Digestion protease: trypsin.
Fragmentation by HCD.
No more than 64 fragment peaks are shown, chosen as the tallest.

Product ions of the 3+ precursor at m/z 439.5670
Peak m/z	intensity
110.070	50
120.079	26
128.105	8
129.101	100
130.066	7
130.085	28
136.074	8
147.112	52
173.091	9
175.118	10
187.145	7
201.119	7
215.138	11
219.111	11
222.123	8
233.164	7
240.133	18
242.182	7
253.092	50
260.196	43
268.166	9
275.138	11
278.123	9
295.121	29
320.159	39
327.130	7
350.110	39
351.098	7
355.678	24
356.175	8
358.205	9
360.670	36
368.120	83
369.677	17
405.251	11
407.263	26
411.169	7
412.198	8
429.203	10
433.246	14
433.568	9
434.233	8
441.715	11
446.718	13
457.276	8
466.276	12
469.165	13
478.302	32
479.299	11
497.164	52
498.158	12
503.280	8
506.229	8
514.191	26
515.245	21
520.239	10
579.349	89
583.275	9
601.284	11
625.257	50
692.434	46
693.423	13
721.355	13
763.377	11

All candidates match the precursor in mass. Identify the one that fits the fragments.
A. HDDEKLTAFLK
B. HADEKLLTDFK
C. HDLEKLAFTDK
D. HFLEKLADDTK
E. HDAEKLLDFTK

A
Ion matches (b and y): 11 for A, 1 for B, 2 for C, 1 for D and 2 for E.

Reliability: firm
Explained peaks: 110.070 Imm-H, 120.079 Imm-F, 129.101 y1-H2O, 130.085 y1-NH3, 147.112 y1, 173.091 int TA, 187.145 int LT-CO, 215.138 int LT, 219.111 int AF, 253.092 b2, 260.196 y2, 320.159 int TAF, 350.110 b3-H2O, 360.670 b6-H2O 2+, 368.120 b3, 369.677 b6 2+, 407.263 y3, 433.246 int LTAF, 433.568 parent-H2O 3+, 469.165 a4, 478.302 y4, 497.164 b4, 520.239 b9-H2O 2+, 579.349 y5, 625.257 b5, 692.434 y6